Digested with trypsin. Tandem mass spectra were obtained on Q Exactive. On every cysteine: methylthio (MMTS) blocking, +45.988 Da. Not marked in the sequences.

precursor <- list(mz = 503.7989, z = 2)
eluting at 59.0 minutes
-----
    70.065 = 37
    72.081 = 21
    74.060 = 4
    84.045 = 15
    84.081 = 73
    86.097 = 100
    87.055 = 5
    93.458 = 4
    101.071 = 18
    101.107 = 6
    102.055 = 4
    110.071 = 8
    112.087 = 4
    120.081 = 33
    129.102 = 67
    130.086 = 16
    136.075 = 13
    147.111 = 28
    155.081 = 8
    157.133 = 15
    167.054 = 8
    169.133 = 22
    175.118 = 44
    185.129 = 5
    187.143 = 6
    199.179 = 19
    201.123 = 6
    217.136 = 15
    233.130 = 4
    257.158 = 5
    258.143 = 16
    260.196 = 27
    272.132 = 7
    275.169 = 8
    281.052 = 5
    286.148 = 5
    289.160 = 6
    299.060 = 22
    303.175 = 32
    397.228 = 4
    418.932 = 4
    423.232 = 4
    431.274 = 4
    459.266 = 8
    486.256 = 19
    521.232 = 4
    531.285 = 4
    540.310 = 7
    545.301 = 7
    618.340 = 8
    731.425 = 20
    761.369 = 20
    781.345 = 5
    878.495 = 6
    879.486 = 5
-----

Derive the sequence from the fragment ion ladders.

The precursor ion (m/z 503.7989, charge 2+) has a neutral mass of 1005.583 Da.

y series | from C-terminus | start H2O + H+ (19.018):
y1 147.111: +128.093 = K
y2 275.169: +128.058 = Q
y(n) 618.340: +343.171 = an unresolved gap
y(n) 731.425: +113.085 = L/I
y(n) 878.495: +147.070 = F
Remainder from the last y ion to MH+: 128.10 = K

The steps fix KFL(343.171 Da)QK, where a mass stands for residues that they leave open. Mass does not tell L from I, so L stands for either.

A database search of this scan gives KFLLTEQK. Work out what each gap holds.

343.171 Da is LTE, whose residues add up to 343.174.
The whole peptide comes to 1005.586 Da, against 1005.583 measured.

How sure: firm
What each peak is: y1 147.11; y2 275.17; y5 618.34; y6 731.43; y7 878.50; y1-H2O 129.10; y1-NH3 130.09; y2-H2O 257.16; y2-NH3 258.14; a1 101.11; immonium T 74.06; immonium E-H2O 84.05; immonium K-NH3 84.08; immonium L/I 86.10; immonium Q 101.07; immonium E 102.06; immonium F 120.08